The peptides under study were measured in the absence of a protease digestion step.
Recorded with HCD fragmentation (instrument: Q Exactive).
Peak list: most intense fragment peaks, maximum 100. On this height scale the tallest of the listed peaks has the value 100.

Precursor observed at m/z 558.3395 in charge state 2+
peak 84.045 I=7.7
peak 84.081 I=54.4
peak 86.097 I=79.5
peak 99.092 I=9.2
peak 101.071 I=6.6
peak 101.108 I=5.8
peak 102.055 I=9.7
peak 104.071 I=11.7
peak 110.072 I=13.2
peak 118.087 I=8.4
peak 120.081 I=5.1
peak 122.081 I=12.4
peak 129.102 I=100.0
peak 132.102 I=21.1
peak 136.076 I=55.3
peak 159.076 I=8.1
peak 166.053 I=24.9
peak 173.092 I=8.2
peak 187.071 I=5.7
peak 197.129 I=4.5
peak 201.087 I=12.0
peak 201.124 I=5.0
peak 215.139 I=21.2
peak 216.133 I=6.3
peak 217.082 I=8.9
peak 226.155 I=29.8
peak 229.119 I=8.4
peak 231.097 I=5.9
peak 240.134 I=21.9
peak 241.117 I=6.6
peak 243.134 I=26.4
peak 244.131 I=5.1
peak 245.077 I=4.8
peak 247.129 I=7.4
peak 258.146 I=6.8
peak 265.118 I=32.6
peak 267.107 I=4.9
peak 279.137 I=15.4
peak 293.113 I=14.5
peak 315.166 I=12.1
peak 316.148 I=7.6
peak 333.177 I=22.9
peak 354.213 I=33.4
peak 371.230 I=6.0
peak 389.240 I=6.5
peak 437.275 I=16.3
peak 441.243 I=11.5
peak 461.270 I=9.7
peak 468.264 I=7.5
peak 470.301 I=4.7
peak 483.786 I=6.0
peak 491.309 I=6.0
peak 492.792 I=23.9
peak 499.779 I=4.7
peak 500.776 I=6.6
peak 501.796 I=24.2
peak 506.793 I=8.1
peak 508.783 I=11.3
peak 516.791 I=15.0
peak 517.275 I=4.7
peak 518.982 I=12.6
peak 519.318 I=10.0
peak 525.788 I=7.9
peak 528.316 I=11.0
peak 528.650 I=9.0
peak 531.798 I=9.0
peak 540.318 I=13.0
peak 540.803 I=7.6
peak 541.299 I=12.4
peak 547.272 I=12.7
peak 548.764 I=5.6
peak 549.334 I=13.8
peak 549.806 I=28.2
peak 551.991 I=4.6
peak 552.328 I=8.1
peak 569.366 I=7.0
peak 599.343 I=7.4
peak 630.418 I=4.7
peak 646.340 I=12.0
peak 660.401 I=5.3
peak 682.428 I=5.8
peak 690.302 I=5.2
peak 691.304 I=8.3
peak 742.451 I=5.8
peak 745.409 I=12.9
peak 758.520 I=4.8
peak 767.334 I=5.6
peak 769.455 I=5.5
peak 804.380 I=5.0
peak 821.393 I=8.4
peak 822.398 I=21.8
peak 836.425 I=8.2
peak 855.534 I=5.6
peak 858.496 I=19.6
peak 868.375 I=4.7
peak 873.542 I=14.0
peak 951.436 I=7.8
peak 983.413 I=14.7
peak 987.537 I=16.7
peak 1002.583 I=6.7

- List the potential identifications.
  IEDKLKKEL (99%)

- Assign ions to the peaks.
    84.045 imm E-18
  84.081 imm K-17
  86.097 imm L/I
  101.108 imm K
  102.055 imm E
  132.102 y1
  215.139 a2
  243.134 b2
  371.230 y3-18
  389.240 y3
  437.275 y7^2
  483.786 b8-18^2
  492.792 b8^2
  501.796 y8^2
  549.334 precursor-18^2
  599.343 b5
  630.418 y5
  758.520 y6
  855.534 b7
  873.542 y7
  1002.583 y8

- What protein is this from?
  Golgin subfamily B member 1 (GOLGB1, Q14789), residues 2676 to 2684.

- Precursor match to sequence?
  Using the theoretical m/z of 558.3372, one obtains an error of +4.2 ppm.

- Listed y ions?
  y1, y3, y5, y6, y7 and y8.

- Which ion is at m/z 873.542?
  What appears at m/z 873.542 is y7, namely the last 7 residues (DKLKKEL), charge 1+.